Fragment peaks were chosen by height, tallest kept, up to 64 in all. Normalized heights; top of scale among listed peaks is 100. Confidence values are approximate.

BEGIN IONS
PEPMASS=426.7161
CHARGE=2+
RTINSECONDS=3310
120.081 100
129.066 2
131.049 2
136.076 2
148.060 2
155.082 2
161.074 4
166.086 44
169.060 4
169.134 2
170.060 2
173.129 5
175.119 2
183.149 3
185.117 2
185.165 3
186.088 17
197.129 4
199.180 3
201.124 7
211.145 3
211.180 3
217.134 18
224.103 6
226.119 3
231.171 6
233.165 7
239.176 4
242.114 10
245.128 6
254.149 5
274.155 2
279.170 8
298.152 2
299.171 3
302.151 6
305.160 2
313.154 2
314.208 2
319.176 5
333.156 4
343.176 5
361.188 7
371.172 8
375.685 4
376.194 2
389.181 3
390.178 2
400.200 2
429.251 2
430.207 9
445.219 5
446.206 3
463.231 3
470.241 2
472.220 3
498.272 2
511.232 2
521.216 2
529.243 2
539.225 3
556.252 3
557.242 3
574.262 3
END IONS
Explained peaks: 166.086 -> y1 | 279.170 -> y2 | 242.114 -> b3 | 389.181 -> b4 | 446.206 -> b5 | 574.262 -> b6 | 224.103 -> b3-H2O | 371.172 -> b4-H2O | 556.252 -> b6-H2O | 361.188 -> a4 | 155.082 -> int GP | 186.088 -> int GQ | 217.134 -> int PF-CO | 245.128 -> int PF | 299.171 -> int GQI | 302.151 -> int GPF | 333.156 -> int FGQ | 430.207 -> int PFGQ | 120.081 -> immonium F
Rank 1: SGPFGQIF
Chance of being right: 50%
Runners-up: SGPFGQLF, 50%

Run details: organism=Mus musculus. Conditions of this sample: material: kidney mitochondrial membranes; genotype: Ndufs4 knockout (-/-); health: Leigh syndrome model; time: age 4-5 weeks. Protein cleavage by trypsin. Acquisition details: instrument Q Exactive HF, fragmentation HCD.